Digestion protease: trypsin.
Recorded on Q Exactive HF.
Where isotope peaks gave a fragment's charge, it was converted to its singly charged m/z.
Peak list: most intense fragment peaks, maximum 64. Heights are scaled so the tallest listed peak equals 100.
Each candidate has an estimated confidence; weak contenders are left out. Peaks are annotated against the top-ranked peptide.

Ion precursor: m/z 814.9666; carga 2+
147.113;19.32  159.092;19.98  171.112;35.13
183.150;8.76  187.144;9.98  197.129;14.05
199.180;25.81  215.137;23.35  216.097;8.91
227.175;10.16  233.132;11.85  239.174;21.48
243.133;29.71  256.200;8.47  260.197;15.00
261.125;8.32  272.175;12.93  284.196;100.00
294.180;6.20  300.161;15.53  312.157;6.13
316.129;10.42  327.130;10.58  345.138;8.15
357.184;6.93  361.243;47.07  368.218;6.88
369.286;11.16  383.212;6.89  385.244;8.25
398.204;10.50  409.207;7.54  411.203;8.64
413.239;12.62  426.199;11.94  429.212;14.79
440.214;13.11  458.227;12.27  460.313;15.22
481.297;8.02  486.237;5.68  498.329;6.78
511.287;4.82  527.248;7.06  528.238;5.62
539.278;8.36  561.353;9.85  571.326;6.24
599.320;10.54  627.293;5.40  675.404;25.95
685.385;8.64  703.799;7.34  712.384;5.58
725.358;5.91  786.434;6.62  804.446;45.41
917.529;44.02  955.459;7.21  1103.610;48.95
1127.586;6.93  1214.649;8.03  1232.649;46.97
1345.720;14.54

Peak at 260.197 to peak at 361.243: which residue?
With a residue mass of 101.048, threonine (T) matches the gap of 101.046.

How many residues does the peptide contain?
14 amino acid residues.

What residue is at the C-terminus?
It is lysine (K).

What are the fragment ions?
147.113 [y1+ +K]; 260.197 [y2+ +L]; 361.243 [y3+ +T]; 460.313 [y4+ +V]; 561.353 [y5+ +T]; 675.404 [y6+ +N]; 804.446 [y7+ +E]; 917.529 [y8+ +L]; 1103.610 [y9+ +W]; 1232.649 [y10+ +E]; 1345.720 [y11+ +I]; 171.112 [b2+ +LG]; 284.196 [b3+ +L]; 786.434 [y7-H2O+]; 1214.649 [y10-H2O+]; 256.200 [a3+]; 187.144 [int TL-CO]; 197.129 [int TL-H2O]; 199.180 [int LI-CO]; 215.137 [int TL]; 216.097 [int NT]; 227.175 [int LI]; 243.133 [int IE]; 316.129 [int EW]; 327.130 [int ENT-H2O]; 345.138 [int ENT]; 411.203 [int IEW-H2O]; 413.239 [int GLIE]; 429.212 [int IEW]; 458.227 [int LENT]; 159.092 [imm(W)]

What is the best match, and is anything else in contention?
LGLIEWLENTVTLK (very strong, 99%)

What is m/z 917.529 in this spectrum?
The ion y8+ accounts for m/z 917.529: the last 8 residues (LENTVTLK), charge 1+.